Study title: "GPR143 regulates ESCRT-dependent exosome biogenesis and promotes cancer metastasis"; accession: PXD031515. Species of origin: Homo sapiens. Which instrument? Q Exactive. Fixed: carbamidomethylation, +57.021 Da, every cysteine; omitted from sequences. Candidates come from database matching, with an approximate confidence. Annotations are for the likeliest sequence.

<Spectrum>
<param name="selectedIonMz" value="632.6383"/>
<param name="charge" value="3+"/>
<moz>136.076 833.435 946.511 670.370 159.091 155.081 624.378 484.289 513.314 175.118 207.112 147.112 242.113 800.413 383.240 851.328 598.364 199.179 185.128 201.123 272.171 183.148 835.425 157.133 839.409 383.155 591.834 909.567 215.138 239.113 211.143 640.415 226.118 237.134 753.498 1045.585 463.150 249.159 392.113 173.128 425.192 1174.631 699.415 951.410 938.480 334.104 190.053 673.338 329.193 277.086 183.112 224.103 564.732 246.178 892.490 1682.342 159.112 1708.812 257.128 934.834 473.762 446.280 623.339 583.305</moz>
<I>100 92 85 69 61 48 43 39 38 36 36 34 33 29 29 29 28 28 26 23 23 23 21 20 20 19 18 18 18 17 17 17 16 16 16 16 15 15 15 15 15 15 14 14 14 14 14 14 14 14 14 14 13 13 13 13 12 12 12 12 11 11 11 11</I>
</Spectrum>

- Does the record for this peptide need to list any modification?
  Yes, it is modified: oxidation on M7.

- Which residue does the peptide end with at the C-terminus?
  Residue: lysine (K).

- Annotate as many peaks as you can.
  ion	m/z
imm Y	136.08
y1	147.11
b2	155.08
imm W	159.09
b3-H2O	224.10
int(HV)	237.13
int(TH)	239.11
b3	242.11
y2	246.18
int(M(+15.99)E)	277.09
int(ADM(+15.99))	334.10
y3	383.24
int(DM(+15.99)E)	392.11
int(WTH)	425.19
int(ADM(+15.99)E)	463.15
y7++	473.76
y4	484.29
y5	670.37
y6	833.44
b8	851.33
y7	946.51
y8	1045.59
y9	1174.63

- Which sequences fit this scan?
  {"GPSFADM(+15.99)EVLYWTHVK": "99%"}

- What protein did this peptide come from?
  Condensin-2 complex subunit H2 (NCAPH2, Q6IBW4), residues 383 to 398.

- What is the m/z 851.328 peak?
  The identity of the m/z 851.328 peak is b8: the first 8 residues (GPSFADME), charge 1+.

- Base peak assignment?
  m/z 136.076 is identified as imm Y, representing the immonium ion of tyrosine.